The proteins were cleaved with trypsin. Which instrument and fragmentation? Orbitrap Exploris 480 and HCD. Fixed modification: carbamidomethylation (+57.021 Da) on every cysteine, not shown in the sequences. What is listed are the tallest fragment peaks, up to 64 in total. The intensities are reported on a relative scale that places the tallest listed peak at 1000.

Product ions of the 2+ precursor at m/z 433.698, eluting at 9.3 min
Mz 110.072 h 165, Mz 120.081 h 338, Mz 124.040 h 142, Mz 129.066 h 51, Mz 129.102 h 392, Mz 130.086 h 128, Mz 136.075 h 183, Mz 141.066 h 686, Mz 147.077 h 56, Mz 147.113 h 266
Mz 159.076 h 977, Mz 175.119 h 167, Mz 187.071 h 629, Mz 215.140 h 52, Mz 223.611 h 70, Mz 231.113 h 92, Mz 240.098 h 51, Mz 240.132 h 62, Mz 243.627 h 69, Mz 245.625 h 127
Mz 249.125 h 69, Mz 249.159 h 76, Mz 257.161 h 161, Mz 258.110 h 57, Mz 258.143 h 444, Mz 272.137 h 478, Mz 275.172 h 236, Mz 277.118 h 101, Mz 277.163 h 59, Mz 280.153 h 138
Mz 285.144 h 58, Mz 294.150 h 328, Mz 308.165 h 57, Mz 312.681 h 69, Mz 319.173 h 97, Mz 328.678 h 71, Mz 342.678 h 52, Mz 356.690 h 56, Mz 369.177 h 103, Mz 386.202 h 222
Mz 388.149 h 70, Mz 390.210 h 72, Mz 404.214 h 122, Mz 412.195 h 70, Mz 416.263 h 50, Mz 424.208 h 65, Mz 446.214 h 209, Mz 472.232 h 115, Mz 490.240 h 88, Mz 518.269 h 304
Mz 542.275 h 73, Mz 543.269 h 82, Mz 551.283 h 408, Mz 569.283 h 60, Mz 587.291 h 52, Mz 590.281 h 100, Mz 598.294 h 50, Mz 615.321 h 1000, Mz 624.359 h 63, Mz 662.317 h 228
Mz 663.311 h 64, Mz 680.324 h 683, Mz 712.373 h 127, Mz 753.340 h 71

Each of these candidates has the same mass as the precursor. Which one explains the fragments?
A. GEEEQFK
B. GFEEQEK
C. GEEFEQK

Best fit: C
b and y ions with a match: 4 for A, 2 for B and 6 for C.

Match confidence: very high, 99%
What each peak is: 147.11: y1 +K | 275.17: y2 +Q | 404.21: y3 +E | 551.28: y4 +F | 680.32: y5 +E | 187.07: b2 +GE | 129.10: y1-18 | 130.09: y1-17 | 257.16: y2-18 | 258.14: y2-17 | 386.20: y3-18 | 662.32: y5-18 | 159.08: a2 | 120.08: imm F